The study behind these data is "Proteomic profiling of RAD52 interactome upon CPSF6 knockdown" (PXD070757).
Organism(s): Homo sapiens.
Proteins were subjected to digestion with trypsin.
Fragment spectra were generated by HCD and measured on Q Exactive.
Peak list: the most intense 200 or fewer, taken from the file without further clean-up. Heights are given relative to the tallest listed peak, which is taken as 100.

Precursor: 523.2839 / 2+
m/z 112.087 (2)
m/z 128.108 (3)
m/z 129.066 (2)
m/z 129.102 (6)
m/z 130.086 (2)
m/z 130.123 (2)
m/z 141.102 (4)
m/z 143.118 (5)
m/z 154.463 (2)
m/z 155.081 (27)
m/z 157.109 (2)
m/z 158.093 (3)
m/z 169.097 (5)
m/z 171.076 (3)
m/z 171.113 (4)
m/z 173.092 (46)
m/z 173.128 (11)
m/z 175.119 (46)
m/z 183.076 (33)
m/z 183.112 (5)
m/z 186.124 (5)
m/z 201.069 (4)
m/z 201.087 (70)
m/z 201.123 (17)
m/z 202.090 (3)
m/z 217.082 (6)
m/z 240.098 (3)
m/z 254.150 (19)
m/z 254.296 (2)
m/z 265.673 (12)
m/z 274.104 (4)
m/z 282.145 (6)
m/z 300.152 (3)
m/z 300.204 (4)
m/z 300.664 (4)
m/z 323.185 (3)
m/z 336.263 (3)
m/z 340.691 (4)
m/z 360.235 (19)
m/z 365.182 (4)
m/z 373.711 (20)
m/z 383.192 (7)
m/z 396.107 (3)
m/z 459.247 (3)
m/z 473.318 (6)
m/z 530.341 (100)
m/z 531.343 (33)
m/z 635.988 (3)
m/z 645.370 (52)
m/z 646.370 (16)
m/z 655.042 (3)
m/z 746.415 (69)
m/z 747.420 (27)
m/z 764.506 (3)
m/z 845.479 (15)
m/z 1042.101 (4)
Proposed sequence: EAVTDGLK[+57.0215]R
Assignment confidence: 90%
Alternative assignments: none close
Modified residues: carbamidomethylation on K8; Precursor error: -3.0 ppm; Explained intensity: 83%; Protein: DNA repair protein RAD52 homolog (RAD52, P43351); Precursor neutral mass: 1044.553 Da; Residues whose order the peaks leave open: E1-A2
Annotation: 175.119 is y(1); 360.235 is y(2); 473.318 is y(3); 530.341 is y(4); 265.673 is y(4)^2; 645.370 is y(5); 323.185 is y(5)^2; 746.415 is y(6); 373.711 is y(6)^2; 845.479 is y(7); 201.087 is b(2); 300.152 is b(3); 157.109 is y(1)-18; 158.093 is y(1)-17; 183.076 is b(2)-18; 282.145 is b(3)-18; 383.192 is b(4)-18; 173.092 is a(2); 143.118 is int(AV-28); 171.113 is int(AV); 173.128 is int(VT-28); 183.112 is int(VT-18); 201.123 is int(VT); 217.082 is int(TD); 274.104 is int(TDG); 112.087 is R-17 immonium; 202.090 is b(2) M+1; 531.343 is y(4) M+1; 646.370 is y(5) M+1; 747.420 is y(6) M+1